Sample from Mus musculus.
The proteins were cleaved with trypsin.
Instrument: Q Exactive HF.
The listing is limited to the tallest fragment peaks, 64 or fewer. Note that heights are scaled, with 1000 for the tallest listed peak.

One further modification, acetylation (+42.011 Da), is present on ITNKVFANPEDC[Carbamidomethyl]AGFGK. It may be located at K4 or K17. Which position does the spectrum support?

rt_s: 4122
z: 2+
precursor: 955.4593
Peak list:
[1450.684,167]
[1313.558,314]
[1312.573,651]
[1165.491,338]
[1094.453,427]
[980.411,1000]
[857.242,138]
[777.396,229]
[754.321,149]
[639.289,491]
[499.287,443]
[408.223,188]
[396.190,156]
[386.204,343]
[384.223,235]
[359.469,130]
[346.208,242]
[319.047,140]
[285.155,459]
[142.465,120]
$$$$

Modification at K4 explains y6+ at 639.289, y9+ at 980.411 and y12+ at 1312.573; modification at K17 does not. It is on K4, making the peptide ITNK[Acetyl]VFANPEDC[Carbamidomethyl]AGFGK.

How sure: very strong, 99%
Annotation:
- 408.223: y4+
- 639.289: y6+
- 754.321: y7+
- 980.411: y9+
- 1094.453: y10+
- 1165.491: y11+
- 1312.573: y12+
- 499.287: b4+
- 285.155: int(NK[Acetyl])
- 384.223: int(NK[Acetyl]V)
- 386.204: int(TNK[Acetyl])